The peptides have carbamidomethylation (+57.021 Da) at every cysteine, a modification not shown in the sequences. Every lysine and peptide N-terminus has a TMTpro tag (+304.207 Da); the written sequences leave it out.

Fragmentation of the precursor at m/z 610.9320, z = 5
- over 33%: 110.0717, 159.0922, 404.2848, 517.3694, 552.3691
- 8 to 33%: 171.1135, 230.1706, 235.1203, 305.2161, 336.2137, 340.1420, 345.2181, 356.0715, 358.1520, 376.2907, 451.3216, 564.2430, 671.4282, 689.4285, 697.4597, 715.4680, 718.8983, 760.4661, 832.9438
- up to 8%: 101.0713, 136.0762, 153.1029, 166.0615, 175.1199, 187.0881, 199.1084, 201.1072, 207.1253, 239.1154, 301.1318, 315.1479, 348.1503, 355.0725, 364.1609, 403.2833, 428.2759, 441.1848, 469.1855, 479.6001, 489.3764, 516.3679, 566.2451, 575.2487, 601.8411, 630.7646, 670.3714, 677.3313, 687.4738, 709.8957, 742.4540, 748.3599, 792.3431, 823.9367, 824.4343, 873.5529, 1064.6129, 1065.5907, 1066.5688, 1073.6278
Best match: VLPTWQGYHPMPHEAEIAHTK (prob. 99%)
Calculated mass: 3049.6093 Da
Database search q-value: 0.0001
Organism: Mus musculus
Precursor neutral mass: 3049.624 Da
Stretches of unproven order: P3-T4, W5-H9, P10-M11, A15-E16
Assigned peaks: y1+ +K (451.3216), y2+ +T (552.3691), y3+ +H (689.4285), y3++ (345.2181), y4+ +A (760.4661), y5+ +I (873.5529), y7+ +AE (1073.6278), y8++ +E (601.8411), y9++ +H (670.3714), y10++ +P (718.8983), y10+++ (479.6001), y12++ +PM (832.9438), b1+ +V (404.2848), b2+ +L (517.3694), b4+ +PT (715.4680), y3-H2O++ (336.2137), y4-H2O+ (742.4540), y5-H2O++ (428.2759), y10-H2O++ (709.8957), y12-H2O++ (823.9367), y12-NH3++ (824.4343), b4-H2O+ (697.4597), a1+ (376.2907), a2+ (489.3764), a4+ (687.4738), int. PT-CO (171.1135), int. PT (199.1084), int. HP-CO (207.1253), int. HP (235.1203), int. HT (239.1154), int. YH (301.1318), int. WQ (315.1479), int. GYH (358.1520), int. PHE (364.1609), int. PHEAE (564.2430), int. PHEAEI (677.3313), immonium Q (101.0713), immonium H (110.0717), immonium Y (136.0762), immonium W (159.0922), whole tag (305.2161)

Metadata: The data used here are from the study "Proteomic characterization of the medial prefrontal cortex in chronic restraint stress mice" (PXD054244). Material from Mus musculus was analysed. The sample: material: medial prefrontal cortex. The proteins had been digested by trypsin. The instrument used was Orbitrap Fusion Lumos.